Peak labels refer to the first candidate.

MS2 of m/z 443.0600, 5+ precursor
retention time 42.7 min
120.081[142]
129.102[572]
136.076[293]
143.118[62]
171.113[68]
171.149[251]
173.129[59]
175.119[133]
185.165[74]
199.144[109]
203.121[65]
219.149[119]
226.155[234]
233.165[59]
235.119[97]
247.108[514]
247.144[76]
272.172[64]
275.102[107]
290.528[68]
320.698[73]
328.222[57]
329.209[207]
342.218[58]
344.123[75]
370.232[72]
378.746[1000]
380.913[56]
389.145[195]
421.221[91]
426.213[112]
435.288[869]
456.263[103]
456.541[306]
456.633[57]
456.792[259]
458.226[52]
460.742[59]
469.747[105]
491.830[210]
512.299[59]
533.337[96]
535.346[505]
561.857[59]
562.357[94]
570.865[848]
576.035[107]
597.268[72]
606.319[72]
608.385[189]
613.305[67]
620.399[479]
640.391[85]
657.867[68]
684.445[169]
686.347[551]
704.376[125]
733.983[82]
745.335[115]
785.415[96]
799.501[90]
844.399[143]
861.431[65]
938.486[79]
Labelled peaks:
- 175.119: y1 +R
- 272.172: y2 +P
- 329.209: y5^2+ +KRT
- 378.746: y6^2+ +V
- 435.288: y7^2+ +L
- 290.528: y7^3+
- 491.830: y8^2+ +L
- 328.222: y8^3+
- 535.346: y9^2+ +S
- 570.865: y10^2+ +A
- 380.913: y10^3+
- 620.399: y11^2+ +V
- 684.445: y12^2+ +K
- 456.633: y12^3+
- 733.983: y13^2+ +V
- 799.501: y14^2+ +M
- 533.337: y14^3+
- 576.035: y15^3+ +K
- 608.385: y16^3+ +P
- 275.102: b2 +[Gln->pyro-Glu]-QY
- 389.145: b3 +N
- 745.335: b6 +PKM
- 844.399: b7 +V
- 512.299: y4-NH3
- 640.391: y5-NH3
- 320.698: y5-NH3^2+
- 370.232: y6-NH3^2+
- 561.857: y10-H2O^2+
- 562.357: y10-NH3^2+
- 597.268: b5-NH3
- 606.319: b11-H2O^2+
- 247.108: a2
- 143.118: internal VA-CO
- 171.113: internal VA
- 226.155: internal PK
- 456.263: internal PKMV
- 136.076: immonium Y
Putative IDs:
1) [Gln->pyro-Glu]-QYNPKMVKVASLLVKRTPR (confidence 0.99)
Chemical formula: C100H171N29O25S
Mass error: -3.9 ppm
Share of listed intensity explained: 67%
Source protein: Hypoxanthine-guanine phosphoribosyltransferase (HPRT1, P00492)
Protein's organism: Homo sapiens
Precursor neutral mass: 2210.264 Da
Residues whose order the peaks leave open: Q1-Y2, K15-T17

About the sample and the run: organism=Homo sapiens. Proteins were digested with trypsin. The peptide ions were fragmented by HCD.